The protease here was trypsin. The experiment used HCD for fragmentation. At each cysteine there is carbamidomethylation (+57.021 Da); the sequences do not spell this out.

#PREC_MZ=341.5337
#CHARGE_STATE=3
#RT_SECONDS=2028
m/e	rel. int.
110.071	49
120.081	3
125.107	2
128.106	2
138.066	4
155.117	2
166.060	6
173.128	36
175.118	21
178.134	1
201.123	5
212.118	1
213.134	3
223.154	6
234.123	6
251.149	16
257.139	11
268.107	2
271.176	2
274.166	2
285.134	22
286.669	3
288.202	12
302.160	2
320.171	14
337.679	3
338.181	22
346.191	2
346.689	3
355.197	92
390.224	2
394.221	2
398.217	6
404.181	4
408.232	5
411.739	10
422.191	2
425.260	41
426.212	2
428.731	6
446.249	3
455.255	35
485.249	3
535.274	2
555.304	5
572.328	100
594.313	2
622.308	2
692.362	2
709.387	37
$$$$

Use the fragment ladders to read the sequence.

A precursor at m/z 341.5337 with charge 3+ means a neutral mass of 1021.579 Da.

Stepping through the y ions from the C-terminus, beginning from water plus a proton (19.018):
y1 175.118: +156.100 = R
y2 288.202: +113.084 = L/I
y3 425.260: +137.058 = H
y4 572.328: +147.068 = F
y5 709.387: +137.059 = H
Subtract the last y ion from the whole peptide (MH+): 313.20 = a stretch that the mass alone does not identify

The steps fix [gap 313.20]HFHLR, where a mass stands for residues that they leave open. Each L may be isoleucine.

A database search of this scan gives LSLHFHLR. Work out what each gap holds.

The gap of 313.20 is LSL, calculated 313.200.
Its calculated mass is 1021.582 Da, and the precursor gives 1021.579.

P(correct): 99%
Identified fragments:
110.07  immonium H
120.08  immonium F
173.13  a2
175.12  y1
201.12  b2
213.13  y3(2+)
223.15  LH-28 internal
251.15  LH internal
257.14  HF-28 internal
271.18  y2-17
285.13  HF internal
286.67  y4(2+)
288.20  y2
320.17  SLH-18 internal
338.18  SLH internal
355.20  y5(2+)
398.22  LHF internal
408.23  y3-17
411.74  y6(2+)
422.19  HFH internal
425.26  y3
446.25  y7-18(2+)
455.26  y7(2+)
485.25  SLHF internal
535.27  LHFH internal
555.30  y4-17
572.33  y4
692.36  y5-17
709.39  y5